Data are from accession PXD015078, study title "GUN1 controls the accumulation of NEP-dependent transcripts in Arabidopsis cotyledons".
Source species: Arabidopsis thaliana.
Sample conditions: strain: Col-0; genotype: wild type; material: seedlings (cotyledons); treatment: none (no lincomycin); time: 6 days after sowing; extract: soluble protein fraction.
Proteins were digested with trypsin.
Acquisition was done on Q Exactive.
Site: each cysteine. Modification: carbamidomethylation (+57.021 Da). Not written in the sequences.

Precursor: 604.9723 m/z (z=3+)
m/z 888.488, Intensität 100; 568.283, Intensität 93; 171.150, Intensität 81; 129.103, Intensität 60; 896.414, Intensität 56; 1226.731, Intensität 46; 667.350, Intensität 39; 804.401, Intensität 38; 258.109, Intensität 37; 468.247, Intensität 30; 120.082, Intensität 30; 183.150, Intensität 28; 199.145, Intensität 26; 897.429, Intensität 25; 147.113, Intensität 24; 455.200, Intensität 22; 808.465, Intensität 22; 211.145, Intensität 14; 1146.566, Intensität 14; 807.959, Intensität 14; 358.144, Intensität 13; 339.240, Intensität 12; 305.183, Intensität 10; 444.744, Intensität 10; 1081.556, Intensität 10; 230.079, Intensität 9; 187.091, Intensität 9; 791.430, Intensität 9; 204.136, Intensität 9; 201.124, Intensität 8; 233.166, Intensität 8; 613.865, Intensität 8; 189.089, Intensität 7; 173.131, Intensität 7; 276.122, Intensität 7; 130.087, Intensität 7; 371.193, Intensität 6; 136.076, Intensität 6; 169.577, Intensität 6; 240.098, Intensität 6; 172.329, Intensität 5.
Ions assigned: 129.103 y1-H2O, 130.087 y1-NH3, 136.076 imm(Y), 147.113 y1, 204.136 y2, 305.183 y3, 358.144 b3, 455.200 b4, 468.247 y4, 568.283 b5, 667.350 b6, 804.401 y7, 896.414 b8, 1146.566 y10
Call: M(ox)ID(-h2o)PLVNDLAQHYTGK
ID confidence: 85%
Calculated mass: 1811.8876 Da; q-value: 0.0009; Precursor neutral mass: 1811.895 Da